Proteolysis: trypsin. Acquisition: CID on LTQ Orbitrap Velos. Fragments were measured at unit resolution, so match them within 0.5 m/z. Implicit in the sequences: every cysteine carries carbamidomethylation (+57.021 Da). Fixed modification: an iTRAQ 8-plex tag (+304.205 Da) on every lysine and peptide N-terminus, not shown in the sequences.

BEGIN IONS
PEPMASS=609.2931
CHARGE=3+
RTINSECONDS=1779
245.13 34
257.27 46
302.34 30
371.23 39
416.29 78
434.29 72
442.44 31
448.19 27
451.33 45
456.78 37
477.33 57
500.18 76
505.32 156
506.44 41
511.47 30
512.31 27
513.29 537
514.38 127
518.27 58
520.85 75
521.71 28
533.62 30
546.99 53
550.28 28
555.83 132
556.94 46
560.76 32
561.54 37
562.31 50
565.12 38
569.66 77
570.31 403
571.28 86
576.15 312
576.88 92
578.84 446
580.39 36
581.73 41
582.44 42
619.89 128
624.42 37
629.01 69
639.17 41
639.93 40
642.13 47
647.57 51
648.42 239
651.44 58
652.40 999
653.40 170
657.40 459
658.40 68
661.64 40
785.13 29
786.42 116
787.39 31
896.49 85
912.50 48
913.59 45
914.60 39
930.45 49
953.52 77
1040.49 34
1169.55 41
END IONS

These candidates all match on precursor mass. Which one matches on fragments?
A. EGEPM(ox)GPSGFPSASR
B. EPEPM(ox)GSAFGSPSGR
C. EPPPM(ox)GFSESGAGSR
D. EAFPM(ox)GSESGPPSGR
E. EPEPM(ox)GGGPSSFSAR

EAFPM(ox)GSESGPPSGR, labeled D. Tally of matched b and y ions: 2 for A, 4 for B, 3 for C, 15 for D and 2 for E.

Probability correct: 0.99
Annotated peaks: 416.29 = y4 | 434.29 = b1 | 505.32 = b2 | 506.44 = b2 13C | 513.29 = y5 | 514.38 = y5 13C | 520.85 = b7^2 | 570.31 = y6 | 571.28 = y6 13C | 576.15 = b8-18^2 | 578.84 = y12-18^2 | 619.89 = b9-18^2 | 624.42 = a3 | 648.42 = b10-18^2 | 652.40 = b3 | 653.40 = b3 13C | 657.40 = y7 or b10^2 | 786.42 = y8 | 787.39 = y8 13C | 896.49 = b5 | 912.50 = y10-18 | 930.45 = y10 | 953.52 = b6 | 1040.49 = b7 | 1169.55 = b8